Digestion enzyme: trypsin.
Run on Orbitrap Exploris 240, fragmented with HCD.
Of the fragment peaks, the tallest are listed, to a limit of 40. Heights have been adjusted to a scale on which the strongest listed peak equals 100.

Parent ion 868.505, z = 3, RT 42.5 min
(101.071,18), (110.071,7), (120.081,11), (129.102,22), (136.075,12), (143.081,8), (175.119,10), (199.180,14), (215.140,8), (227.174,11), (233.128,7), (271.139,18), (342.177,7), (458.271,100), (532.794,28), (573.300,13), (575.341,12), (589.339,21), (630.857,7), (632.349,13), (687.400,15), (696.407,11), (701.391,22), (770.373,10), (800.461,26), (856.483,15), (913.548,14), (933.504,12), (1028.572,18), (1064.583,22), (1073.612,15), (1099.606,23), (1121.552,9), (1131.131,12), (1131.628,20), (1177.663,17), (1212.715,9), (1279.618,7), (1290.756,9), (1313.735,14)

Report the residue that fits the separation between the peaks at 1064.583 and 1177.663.
The spacing of 113.080 matches leucine or isoleucine (L/I), whose residue mass is 113.084.

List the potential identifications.
ILENLRGGPNIITLADIVKDPVSR (very high, 99%)

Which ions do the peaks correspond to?
y_1 = 175.119, a_2 = 199.180, IT internal = 215.140, b_2 = 227.174, y_4 = 458.271, b_10^2 = 532.794, y_5 = 573.300, b_11^2 = 589.339, b_13-H2O^2 = 687.400, b_13^2 = 696.407, y_6 = 701.391, y_7 = 800.461, y_8 = 913.548, b_9-NH3 = 933.504, y_9 = 1028.572, b_10 = 1064.583, b_20^2 = 1073.612, y_10 = 1099.606, b_11 = 1177.663, b_12 = 1290.756, y_12 = 1313.735

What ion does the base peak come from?
m/z 458.271, ion y_4, the last 4 residues (PVSR), charge 1+.

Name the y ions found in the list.
y1, y4, y5, y6, y7, y8, y9, y10 and y12.

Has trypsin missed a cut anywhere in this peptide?
2 left uncut: after R6 and K19.